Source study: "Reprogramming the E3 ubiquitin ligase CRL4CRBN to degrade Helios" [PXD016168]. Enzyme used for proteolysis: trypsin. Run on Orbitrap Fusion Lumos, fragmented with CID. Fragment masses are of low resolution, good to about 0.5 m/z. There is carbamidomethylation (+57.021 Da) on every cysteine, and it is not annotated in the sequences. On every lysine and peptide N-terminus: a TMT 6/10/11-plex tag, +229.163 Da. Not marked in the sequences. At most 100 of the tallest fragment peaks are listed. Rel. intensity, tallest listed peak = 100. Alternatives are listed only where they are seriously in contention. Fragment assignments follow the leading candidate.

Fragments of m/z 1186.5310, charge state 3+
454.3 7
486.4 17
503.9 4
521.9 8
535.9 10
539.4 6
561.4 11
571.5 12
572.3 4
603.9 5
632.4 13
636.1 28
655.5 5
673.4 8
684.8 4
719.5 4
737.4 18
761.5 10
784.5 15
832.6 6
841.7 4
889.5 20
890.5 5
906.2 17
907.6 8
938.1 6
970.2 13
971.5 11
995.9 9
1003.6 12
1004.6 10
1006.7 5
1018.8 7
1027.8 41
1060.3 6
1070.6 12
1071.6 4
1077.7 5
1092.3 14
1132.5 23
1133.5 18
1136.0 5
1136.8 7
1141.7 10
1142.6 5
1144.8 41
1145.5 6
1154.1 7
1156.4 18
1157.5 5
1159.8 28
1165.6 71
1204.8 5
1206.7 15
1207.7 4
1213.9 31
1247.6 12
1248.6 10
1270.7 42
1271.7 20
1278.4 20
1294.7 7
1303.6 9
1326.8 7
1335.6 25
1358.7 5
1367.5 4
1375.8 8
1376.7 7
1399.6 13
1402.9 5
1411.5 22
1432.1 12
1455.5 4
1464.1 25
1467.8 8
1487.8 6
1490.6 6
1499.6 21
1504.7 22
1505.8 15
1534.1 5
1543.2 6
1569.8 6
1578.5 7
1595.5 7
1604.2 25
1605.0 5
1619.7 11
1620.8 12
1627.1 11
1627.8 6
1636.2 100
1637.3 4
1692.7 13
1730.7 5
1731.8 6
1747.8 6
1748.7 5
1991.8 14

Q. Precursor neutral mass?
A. That works out to 3556.571 Da: (m/z − 1.00728) × 3.

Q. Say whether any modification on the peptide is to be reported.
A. Yes, the peptide has oxidation on M3.

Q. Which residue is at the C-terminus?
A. R, arginine.

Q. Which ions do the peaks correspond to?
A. 486.4 b7(2+) | 535.9 b8(2+) | 561.4 y5 | 571.5 b9(2+) | 632.4 y6 | 636.1 b10(2+) | 737.4 b5 | 761.5 y7 | 784.5 b13(2+) | 832.6 y8 | 889.5 y9 | 890.5 y9+i | 906.2 b15(2+) | 970.2 b16(2+) | 971.5 b7 | 995.9 y18(2+) | 1003.6 y10 | 1027.8 b17(2+) | 1070.6 b8 | 1071.6 b8+i | 1092.3 b18(2+) | 1132.5 y11 | 1133.5 y11+i | 1141.7 b9 | 1142.6 b9+i | 1144.8 y21(2+) | 1156.4 b19(2+) | 1213.9 b20(2+) | 1247.6 y12 | 1248.6 y12+i | 1270.7 b10 | 1271.7 b10+i | 1278.4 b21(2+) | 1358.7 y13-17 | 1375.8 y13 | 1376.7 y13+i | 1399.6 b24(2+) | 1411.5 y26(2+) | 1464.1 b25(2+) | 1487.8 y14-17 | 1499.6 b26(2+) | 1504.7 y14 | 1505.8 y14+i | 1619.7 y15 | 1620.8 y15+i | 1692.7 b30(2+) | 1730.7 y16-17 | 1731.8 y16-17+i | 1747.8 y16 | 1748.7 y16+i

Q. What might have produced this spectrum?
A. TAM(+15.99)STPHVAEPAENEQDEQDENGAEASADLR
ID confidence: very high
Could also be: none in contention

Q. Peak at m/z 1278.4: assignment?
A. What appears at m/z 1278.4 is b21(2+), namely the first 21 residues (TAMSTPHVAEPAENEQDEQDE), charge 2+.

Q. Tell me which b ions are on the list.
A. b5, b7, b8, b9, b10, b13, b15, b16, b17, b18, b19, b20, b21, b24, b25, b26 and b30.

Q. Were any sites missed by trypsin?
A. Missed sites: 0.

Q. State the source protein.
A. Moesin (MSN, P26038), residues 465 to 495.